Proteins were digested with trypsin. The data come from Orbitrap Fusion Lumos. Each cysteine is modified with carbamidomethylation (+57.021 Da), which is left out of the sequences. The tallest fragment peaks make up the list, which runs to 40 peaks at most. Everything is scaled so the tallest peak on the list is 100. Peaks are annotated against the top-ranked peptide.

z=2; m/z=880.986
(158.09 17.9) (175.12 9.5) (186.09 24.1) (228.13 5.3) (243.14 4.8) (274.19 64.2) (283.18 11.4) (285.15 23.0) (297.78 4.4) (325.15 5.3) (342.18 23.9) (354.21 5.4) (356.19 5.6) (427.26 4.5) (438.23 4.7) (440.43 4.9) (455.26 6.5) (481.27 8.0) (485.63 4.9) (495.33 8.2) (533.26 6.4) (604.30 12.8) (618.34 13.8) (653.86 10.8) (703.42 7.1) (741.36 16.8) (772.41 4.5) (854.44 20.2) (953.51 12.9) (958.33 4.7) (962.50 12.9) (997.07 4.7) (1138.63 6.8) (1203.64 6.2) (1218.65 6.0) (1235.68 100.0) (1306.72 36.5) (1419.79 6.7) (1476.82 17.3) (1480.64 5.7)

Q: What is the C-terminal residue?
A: Arginine (R)

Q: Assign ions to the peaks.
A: 175.12 y1 +R | 274.19 y2 +V | 533.26 y5 +GSD | 604.30 y6 +A | 741.36 y7 +H | 854.44 y8 +L | 953.51 y9 +V | 1138.63 y11 +GK | 1235.68 y12 +P | 618.34 y12++ | 1306.72 y13 +A | 653.86 y13++ | 1419.79 y14 +I | 1476.82 y15 +G | 186.09 b2 +NA | 285.15 b3 +V | 342.18 b4 +G | 455.26 b5 +I | 1218.65 y12-NH3 | 325.15 b4-NH3 | 438.23 b5-NH3 | 158.09 a2 | 427.26 a5 | 228.13 internal AVG | 283.18 internal PGK | 354.21 internal APGK | 495.33 internal PGKVL

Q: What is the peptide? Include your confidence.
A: NAVGIAPGKVLHAGSDVR
P(correct): 99%

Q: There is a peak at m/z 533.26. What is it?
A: Identity of m/z 533.26: y5 - the last 5 residues (GSDVR), charge 1+.

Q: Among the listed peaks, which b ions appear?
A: b2, b3, b4 and b5.